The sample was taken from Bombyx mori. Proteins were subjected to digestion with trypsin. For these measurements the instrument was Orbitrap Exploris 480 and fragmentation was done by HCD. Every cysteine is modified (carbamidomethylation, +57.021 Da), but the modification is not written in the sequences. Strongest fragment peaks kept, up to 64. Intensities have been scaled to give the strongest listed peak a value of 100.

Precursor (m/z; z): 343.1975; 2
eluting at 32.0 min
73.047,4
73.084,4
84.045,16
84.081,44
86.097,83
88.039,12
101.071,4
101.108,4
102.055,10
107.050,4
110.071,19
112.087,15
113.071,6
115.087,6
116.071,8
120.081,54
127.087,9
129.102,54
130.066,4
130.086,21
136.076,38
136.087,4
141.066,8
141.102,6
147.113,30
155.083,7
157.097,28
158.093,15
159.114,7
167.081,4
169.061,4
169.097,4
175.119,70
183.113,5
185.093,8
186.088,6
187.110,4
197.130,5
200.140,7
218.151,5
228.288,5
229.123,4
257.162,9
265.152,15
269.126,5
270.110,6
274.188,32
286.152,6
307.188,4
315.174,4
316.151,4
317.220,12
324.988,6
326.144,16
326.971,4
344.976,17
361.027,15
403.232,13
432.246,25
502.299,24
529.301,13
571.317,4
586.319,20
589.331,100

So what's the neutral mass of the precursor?
684.380 Da, found by subtracting 1.00728 from the m/z and multiplying the difference by 2.

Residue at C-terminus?
K (lysine).

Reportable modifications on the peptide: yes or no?
Yes. To be listed: deamidation on N4.

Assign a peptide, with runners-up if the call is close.
1. VGPN[Deamidated]GIK (99%)

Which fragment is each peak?
84.081 → immonium K-NH3
86.097 → immonium L/I
101.108 → immonium K
129.102 → a2
130.086 → y1-NH3
147.113 → y1
157.097 → b2
265.152 → y5++
270.110 → int(GPN[Deamidated])
317.220 → y3
432.246 → y4
529.301 → y5
586.319 → y6